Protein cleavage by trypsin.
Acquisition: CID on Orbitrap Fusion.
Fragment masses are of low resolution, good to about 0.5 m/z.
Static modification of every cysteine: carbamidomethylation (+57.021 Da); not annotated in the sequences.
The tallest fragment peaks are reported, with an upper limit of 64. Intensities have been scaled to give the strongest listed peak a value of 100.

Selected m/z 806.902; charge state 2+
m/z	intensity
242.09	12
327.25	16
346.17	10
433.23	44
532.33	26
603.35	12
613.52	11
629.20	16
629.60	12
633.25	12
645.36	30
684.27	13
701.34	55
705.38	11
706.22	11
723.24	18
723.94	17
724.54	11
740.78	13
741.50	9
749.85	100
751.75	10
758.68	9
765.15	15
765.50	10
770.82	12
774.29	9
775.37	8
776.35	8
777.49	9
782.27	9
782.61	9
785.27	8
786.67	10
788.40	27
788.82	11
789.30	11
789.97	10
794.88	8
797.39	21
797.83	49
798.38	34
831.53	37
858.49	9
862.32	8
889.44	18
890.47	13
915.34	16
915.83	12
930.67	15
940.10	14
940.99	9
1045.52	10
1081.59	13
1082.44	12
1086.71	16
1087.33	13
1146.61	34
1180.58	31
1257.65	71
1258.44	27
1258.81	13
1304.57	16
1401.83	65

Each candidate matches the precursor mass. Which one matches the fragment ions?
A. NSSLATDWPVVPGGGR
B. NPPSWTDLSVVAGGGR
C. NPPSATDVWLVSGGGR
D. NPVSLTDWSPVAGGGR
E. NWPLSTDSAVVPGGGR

NPPSATDVWLVSGGGR, option C. The b and y ions that match come to 3 for A, 7 for B, 15 for C, 5 for D and 2 for E.

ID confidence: 0.99
Fragment assignments: 346.17 y4+ | 433.23 y5+ | 532.33 y6+ | 645.36 y7+ | 701.34 y14++ | 749.85 y15++ | 782.27 b8+ | 797.83 precursor-H2O++ | 831.53 y8+ | 930.67 y9+ | 1045.52 y10+ | 1081.59 b10+ | 1146.61 y11+ | 1180.58 b11+ | 1304.57 y13+ | 1401.83 y14+